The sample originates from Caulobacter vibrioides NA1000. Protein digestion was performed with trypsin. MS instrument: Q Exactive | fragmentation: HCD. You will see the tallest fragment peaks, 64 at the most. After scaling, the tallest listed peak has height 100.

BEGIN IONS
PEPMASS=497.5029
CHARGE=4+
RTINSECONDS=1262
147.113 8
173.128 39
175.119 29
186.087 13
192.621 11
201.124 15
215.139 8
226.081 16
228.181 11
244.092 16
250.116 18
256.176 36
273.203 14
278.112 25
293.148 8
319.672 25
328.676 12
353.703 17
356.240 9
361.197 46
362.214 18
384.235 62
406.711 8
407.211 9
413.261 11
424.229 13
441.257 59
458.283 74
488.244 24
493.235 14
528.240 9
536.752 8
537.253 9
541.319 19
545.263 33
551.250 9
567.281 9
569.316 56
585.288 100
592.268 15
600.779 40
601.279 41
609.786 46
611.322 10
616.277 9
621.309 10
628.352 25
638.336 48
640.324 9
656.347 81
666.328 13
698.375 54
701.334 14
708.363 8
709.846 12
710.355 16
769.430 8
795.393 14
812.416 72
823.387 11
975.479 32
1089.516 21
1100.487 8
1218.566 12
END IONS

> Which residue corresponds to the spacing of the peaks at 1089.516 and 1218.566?
The step is 129.050; glutamate (E) has residue mass 129.043 and matches it.

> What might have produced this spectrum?
RVQGQSLENYNLSHWR
Reliability: 99%
Alternative assignments: none close

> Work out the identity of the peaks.
585.288: y(4), 656.347: b(6), 812.416: y(6), 384.235: b(3), 441.257: b(4), 569.316: b(5), 698.375: y(5), 638.336: b(6)-18, 361.197: y(2), 609.786: y(9)^2, 601.279: y(9)-17^2, 600.779: y(9)-18^2, 173.128: internal SL-28, 256.176: b(2), 545.263: y(8)^2, 975.479: y(7), 175.119: y(1), 319.672: b(6)-18^2, 628.352: a(6), 278.112: internal NY, 488.244: y(7)^2, 1089.516: y(8), 541.319: a(5), 250.116: internal NY-28, 244.092: internal EN, 226.081: internal EN-18, 201.124: internal SL, 795.393: y(6)-17, 701.334: y(11)-17^2, 424.229: b(4)-17, 666.328: y(10)^2, 186.087: internal QG, 328.676: b(6)^2, 1218.566: y(9), 709.846: y(11)^2, 413.261: a(4), 228.181: a(2), 192.621: b(3)^2, 537.253: y(8)-17^2 iso1, 356.240: a(3), 567.281: y(4)-18, 406.711: y(6)^2, 536.752: y(8)-17^2, 769.430: b(7), 293.148: y(4)^2